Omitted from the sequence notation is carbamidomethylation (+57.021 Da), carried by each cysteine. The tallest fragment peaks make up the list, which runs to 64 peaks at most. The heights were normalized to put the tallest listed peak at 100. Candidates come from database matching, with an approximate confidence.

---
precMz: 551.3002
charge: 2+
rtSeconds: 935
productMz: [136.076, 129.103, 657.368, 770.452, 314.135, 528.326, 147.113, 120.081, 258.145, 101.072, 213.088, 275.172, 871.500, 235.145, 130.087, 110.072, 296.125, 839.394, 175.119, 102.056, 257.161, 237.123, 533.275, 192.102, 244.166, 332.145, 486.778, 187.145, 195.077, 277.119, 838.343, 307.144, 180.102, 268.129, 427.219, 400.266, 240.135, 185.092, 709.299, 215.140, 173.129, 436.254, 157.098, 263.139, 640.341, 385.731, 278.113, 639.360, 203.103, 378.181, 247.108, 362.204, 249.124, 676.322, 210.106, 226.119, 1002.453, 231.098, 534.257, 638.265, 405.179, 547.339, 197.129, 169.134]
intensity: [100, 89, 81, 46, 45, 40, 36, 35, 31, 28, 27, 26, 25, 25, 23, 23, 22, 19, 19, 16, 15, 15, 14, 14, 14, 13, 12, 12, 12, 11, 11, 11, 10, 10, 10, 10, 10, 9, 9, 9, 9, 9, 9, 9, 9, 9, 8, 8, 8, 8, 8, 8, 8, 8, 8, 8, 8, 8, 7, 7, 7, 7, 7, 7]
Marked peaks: y1 at 147.113, y2 at 244.166, y3 at 400.266, y4 at 528.326, y5 at 657.368, y6 at 770.452, y6(2+) at 385.731, y7 at 871.500, y7(2+) at 436.254, y8(2+) at 486.778, b2 at 231.098, b3 at 332.145, y1-H2O at 129.103, y1-NH3 at 130.087, y5-H2O at 639.360, y5-NH3 at 640.341, b2-H2O at 213.088, b3-H2O at 314.135, b4-H2O at 427.219, a1 at 102.056, a2 at 203.103, immonium Q at 101.072
Best candidate: (ac)-STTIEQRPK (confidence 99%)
PTMs: acetylation on the N-terminus | Calculated monoisotopic mass: 1100.5826 Da | Share of listed intensity explained: 48% | Backbone bonds with an ion: 8 of 8 | Source protein: YTH domain-containing family protein 1-like (LOC116304409, A0A6P8ISQ0) | Location: 2-10 | Neutral mass: 1100.586 Da | Stretches of unproven order: none

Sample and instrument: organism=Actinia fragacea. Peptides were generated by digestion with trypsin. Precursors were fragmented using HCD; instrument: Q Exactive HF.